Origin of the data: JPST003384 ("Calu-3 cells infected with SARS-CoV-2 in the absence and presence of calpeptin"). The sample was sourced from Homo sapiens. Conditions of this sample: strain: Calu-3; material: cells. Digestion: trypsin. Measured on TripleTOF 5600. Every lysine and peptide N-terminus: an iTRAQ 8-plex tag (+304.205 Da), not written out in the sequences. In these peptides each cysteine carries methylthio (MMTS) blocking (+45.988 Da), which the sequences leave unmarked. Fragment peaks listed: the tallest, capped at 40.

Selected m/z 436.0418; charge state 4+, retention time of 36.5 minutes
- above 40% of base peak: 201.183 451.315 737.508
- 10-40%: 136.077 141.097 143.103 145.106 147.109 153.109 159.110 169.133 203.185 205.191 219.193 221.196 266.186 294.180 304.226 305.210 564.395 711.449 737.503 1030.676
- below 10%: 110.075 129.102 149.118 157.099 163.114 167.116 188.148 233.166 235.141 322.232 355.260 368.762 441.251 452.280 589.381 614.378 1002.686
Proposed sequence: KQLAQIK
Estimated probability: 0.45
Alternative assignments: KPPVFLK, probability 0.10
More than one sequence is compatible with the scan.
Observed mass: 1740.138 Da
Annotated peaks, assuming the first:
b(1)+: 737.508
y(1)+: 451.315
tag ion: 305.210
y(2)+: 564.395
b(5)++: 589.381